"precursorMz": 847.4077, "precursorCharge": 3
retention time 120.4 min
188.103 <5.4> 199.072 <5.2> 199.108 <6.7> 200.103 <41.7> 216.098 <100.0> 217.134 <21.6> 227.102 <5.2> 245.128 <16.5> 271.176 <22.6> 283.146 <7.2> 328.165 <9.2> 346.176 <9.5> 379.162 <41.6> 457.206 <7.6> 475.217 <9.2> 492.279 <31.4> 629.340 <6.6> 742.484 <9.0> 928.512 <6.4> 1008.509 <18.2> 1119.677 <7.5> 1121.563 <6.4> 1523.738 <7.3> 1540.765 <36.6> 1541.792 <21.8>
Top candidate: TNYFPFTEPSAELDLWHPTFK
Confidence: 0.90
Modifications: none; Formula: C122H166N26O34; Calculated mass: 2539.2060 Da; Precursor mass error: -1.9 ppm; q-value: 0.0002; Neutral mass: 2539.201 Da
Interpreted peaks: y4 492.279, y5 +H 629.340, y7 +LW 928.512, y13 1540.765, b2 +TN 216.098, b3 +Y 379.162, y13-NH3 1523.738, b2-NH3 199.072, a2 188.103, internal PT 199.108, internal FP-CO 217.134, internal EP 227.102, internal FP 245.128, internal PFT-H2O 328.165, internal PFT 346.176, internal PFTE 475.217

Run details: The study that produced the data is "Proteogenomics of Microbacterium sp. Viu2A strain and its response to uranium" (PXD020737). Origin (species): Microbacterium sp. Experimental condition: strain: Viu2A. Proteins were subjected to digestion with trypsin. Instrument = Q Exactive HF.